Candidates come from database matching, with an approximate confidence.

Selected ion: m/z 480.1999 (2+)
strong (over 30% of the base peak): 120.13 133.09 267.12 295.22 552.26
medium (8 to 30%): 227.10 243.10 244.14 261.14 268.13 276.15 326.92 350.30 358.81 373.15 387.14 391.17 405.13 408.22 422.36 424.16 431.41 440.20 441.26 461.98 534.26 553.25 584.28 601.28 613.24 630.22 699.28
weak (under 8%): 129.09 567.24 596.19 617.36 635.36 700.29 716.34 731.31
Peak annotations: y1 = 133.09 | y2 = 261.14 | y3 = 408.22 | b2 = 295.22 | b3 = 424.16 | b4 = 552.26 | b5 = 699.28 | y2-H2O = 243.10 | y2-NH3 = 244.14 | y3-NH3 = 391.17 | b4-H2O = 534.26 | a2 = 267.12 | b4 isotope = 553.25 | b5 isotope = 700.29
Possible identities:
1. FFEQM(ox)QN (0.98)
Modifications: oxidation on M5; Calculated mass: 958.3855 Da; Backbone bonds with an ion: 5 of 6; Source protein: Amyloid-beta precursor protein (APP, P05067); Location: 764-770; Species: Homo sapiens; Neutral mass: 958.385 Da

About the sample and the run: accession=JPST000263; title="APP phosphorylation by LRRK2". The sample analysed here came from Homo sapiens. The proteins underwent trypsin digestion. The spectra were recorded on Orbitrap Fusion. Low-resolution MS/MS; allow 0.5 m/z on fragment masses.